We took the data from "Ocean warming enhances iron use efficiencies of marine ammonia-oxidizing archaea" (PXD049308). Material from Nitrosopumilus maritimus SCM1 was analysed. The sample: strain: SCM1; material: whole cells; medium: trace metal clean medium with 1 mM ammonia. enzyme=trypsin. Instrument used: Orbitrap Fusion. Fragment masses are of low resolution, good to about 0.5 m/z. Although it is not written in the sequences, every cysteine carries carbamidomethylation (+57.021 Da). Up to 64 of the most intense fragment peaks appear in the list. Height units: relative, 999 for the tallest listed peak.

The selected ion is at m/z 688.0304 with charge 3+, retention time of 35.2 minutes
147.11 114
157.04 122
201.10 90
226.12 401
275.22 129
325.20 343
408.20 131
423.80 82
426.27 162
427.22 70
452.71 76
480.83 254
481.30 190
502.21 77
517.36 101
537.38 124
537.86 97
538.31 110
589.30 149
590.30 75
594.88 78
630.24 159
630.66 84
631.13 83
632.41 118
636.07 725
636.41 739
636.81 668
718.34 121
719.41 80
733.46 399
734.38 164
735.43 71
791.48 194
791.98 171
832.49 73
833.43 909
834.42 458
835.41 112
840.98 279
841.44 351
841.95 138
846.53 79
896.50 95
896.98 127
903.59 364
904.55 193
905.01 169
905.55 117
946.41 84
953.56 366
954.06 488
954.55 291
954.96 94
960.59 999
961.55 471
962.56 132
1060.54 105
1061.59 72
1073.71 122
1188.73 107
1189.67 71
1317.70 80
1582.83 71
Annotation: {"y9": 960.59, "y17 3+": 636.41, "y9 13C": 961.55, "a3": 226.12, "y6": 733.46, "y17 2+": 953.56, "y8": 903.59, "y15 2+": 840.98, "y9 2+": 480.83, "y14 2+": 791.48, "y8 13C": 904.55, "b5": 481.30, "y16 2+": 905.01, "y6 13C": 734.38, "y2": 275.22, "y10 2+": 537.38, "b2": 157.04, "y10": 1073.71, "y5": 632.41, "y1": 147.11, "y11": 1188.73, "y4": 517.36, "y7 2+": 423.80, "y12": 1317.70, "y7": 846.53, "y11 2+": 594.88, "y8 2+": 452.71, "y11 13C": 1189.67}
Candidate peptides: {"GVPQVTYEDIGGLTDEIKK": 0.99}
PTMs: none; Calculated monoisotopic mass: 2061.0630 Da; Precursor error: +3.1 ppm; Share of listed intensity explained: 48%; Cleavages seen: 15 of 18; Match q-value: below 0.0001; Protein's organism: Nitrosopumilus maritimus; Precursor neutral mass: 2061.069 Da